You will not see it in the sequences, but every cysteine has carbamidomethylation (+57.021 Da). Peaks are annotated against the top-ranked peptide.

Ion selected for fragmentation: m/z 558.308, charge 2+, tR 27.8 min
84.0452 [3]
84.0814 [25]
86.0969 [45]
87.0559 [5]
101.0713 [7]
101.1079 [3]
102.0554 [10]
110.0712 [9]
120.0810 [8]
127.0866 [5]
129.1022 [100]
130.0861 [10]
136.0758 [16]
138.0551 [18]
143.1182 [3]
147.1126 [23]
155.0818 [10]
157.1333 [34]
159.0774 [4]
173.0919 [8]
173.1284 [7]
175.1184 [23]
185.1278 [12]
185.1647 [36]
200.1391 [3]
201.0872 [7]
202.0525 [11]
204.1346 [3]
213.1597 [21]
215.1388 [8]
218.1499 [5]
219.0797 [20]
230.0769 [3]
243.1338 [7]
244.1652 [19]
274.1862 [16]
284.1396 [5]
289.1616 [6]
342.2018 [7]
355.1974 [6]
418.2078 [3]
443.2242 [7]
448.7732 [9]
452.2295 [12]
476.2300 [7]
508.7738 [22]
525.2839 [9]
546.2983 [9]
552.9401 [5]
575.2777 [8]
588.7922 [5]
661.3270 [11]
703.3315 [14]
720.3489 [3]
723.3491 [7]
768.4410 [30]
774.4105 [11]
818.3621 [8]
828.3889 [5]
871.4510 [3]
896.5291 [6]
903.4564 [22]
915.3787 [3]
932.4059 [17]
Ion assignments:
- 175.1184: y1
- 289.1616: y2
- 418.2078: y3
- 546.2983: y4
- 661.3270: y5
- 774.4105: y6
- 903.4564: y7
- 452.2295: y7^2
- 508.7738: y8^2
- 213.1597: b2
- 342.2018: b3
- 443.2242: y7-H2O^2
- 185.1647: a2
- 84.0452: Imm-E-H2O
- 84.0814: Imm-K-NH3
- 86.0969: Imm-L/I
- 87.0559: Imm-N
- 101.1079: Imm-K
- 102.0554: Imm-E
Candidate peptides: {"VIELDKENR": "low", "VLELDKENR": "low"}
The sequence fits with Ile and with Leu.
Measured neutral mass: 1114.601 Da

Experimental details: enzyme=trypsin.